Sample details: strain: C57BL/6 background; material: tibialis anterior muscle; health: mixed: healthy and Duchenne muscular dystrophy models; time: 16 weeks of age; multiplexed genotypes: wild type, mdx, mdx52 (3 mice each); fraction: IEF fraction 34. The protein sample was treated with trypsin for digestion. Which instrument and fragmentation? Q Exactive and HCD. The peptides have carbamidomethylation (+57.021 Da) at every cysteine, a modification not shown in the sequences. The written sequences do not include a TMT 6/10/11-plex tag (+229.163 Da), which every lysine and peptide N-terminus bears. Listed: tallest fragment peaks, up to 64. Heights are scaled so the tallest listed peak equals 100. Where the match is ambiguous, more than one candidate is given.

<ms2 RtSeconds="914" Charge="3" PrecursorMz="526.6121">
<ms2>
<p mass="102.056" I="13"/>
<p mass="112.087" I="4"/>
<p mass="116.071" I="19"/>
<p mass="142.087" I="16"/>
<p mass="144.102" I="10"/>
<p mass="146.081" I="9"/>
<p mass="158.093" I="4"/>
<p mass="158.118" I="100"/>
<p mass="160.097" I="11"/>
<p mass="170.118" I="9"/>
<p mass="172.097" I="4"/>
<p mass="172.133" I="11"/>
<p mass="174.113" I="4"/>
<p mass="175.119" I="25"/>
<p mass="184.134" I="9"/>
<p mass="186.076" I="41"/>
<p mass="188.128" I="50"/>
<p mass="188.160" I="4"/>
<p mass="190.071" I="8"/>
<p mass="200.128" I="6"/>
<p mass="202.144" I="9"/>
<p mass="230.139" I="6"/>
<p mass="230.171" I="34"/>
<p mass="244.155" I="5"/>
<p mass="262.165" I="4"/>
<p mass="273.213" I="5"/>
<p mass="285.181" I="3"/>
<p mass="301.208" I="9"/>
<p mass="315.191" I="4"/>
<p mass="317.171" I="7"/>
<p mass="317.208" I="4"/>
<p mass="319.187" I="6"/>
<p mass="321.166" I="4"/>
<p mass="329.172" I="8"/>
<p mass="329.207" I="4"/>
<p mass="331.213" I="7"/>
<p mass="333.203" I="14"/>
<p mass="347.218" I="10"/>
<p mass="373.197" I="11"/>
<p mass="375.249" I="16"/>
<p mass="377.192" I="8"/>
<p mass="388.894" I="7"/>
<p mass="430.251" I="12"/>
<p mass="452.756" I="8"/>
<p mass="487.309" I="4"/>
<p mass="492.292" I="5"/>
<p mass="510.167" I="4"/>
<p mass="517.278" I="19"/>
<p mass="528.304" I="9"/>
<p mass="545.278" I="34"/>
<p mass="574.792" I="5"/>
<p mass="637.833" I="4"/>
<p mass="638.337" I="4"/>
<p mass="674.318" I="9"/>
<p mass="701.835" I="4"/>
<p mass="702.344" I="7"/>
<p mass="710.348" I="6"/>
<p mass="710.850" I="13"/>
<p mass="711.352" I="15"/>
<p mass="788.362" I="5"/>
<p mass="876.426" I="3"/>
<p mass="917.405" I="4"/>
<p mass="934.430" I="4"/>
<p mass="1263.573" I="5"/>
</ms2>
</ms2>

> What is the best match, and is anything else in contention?
AEDENEKER
Est. probability: 0.99

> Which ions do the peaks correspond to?
imm E = 102.06 | imm R-NH3 = 112.09 | y1-NH3 = 158.09 | y1 = 175.12 | tag ion = 230.17 | a1 = 273.21 | b1 = 301.21 | y3²⁺ = 331.21 | b2 = 430.25 | y5²⁺ = 452.76 | y6²⁺ = 517.28 | b3 = 545.28 | y7²⁺ = 574.79 | b7²⁺ = 637.83 | b7²⁺ 13C = 638.34 | b4 = 674.32 | b5 = 788.36 | b6 = 917.41

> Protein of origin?
Proteasome adapter and scaffold protein ECM29 (Ecpas, Q6PDI5), residues 1672 to 1680.

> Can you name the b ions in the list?
b1, b2, b3, b4, b5, b6 and b7.